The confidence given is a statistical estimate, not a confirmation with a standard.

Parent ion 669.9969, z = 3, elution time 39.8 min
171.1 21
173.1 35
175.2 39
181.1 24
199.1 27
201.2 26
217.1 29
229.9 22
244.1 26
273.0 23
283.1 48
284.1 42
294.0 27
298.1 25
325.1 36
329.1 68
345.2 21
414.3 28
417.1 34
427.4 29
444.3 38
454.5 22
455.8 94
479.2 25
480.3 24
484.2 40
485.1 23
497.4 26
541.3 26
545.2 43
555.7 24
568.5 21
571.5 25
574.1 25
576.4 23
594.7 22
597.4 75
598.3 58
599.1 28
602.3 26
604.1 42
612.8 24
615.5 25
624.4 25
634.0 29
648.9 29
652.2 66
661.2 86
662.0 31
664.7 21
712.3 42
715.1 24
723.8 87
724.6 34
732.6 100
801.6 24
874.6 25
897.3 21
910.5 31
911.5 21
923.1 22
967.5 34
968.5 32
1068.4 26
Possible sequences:
#1 VTDTQPGQLTGPTNGPN(deam)GPR (0.95)
PTMs: deamidation on N17; Calculated monoisotopic mass: 2006.9657 Da; Error: +1.6 ppm; Cleavages seen: 10 of 19; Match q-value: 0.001
Labelled peaks:
- 175.2: y1
- 329.1: y3
- 444.3: y4
- 541.3: y5
- 712.3: y7
- 910.5: y9
- 455.8: y9^2
- 967.5: y10
- 484.2: y10^2
- 732.6: y15^2
- 201.2: b2
- 417.1: b4
- 545.2: b5
- 648.9: b13^2
- 298.1: b3-H2O
- 624.4: b6-H2O
- 173.1: a2
- 911.5: y9 M+1

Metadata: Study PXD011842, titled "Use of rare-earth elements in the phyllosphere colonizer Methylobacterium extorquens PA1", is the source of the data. The analysed material came from Methylorubrum extorquens PA1. Sample details: strain: PA1; material: bacterial cells; setting: in planta (Arabidopsis thaliana phyllosphere). Digest: trypsin. Note that the data were acquired on Orbitrap Fusion with HCD fragmentation. The fragment scans are low resolution (about ±0.5 m/z).